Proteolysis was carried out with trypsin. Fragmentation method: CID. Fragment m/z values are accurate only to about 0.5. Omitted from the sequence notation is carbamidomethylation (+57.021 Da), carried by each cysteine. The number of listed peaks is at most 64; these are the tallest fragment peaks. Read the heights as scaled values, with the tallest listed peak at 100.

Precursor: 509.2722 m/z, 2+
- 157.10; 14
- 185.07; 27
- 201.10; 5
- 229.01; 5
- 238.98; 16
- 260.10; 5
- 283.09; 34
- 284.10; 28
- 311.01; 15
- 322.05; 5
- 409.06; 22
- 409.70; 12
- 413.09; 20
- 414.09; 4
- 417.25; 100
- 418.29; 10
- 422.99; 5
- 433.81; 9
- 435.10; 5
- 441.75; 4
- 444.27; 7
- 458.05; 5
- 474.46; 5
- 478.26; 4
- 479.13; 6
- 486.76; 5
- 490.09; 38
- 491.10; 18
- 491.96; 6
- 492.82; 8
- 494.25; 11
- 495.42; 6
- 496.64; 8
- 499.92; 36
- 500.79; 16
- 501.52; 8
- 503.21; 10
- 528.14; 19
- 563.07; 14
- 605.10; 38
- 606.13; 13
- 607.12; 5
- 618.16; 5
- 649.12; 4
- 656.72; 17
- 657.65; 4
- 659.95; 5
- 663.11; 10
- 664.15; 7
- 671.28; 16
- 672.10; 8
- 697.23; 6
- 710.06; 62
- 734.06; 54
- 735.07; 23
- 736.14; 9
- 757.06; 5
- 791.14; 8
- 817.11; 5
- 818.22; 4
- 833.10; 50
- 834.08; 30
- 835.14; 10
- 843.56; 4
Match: ALVEDPAFR
Conf.: high, 99%
Modified residues: none
Molecular formula: C46H72N12O14
Mass error: +0.7 ppm
Intensity explained: 48%
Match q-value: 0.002
Measured neutral mass: 1016.530 Da
Peaks accounted for: 322.05 y2; 490.09 y4; 605.10 y5; 734.06 y6; 833.10 y7; 417.25 y7 2+; 185.07 b2; 413.09 b4; 528.14 b5; 157.10 a2 or y1-H2O; 499.92 parent-H2O 2+; 414.09 b4 isotope; 606.13 y5 isotope; 735.07 y6 isotope; 834.08 y7 isotope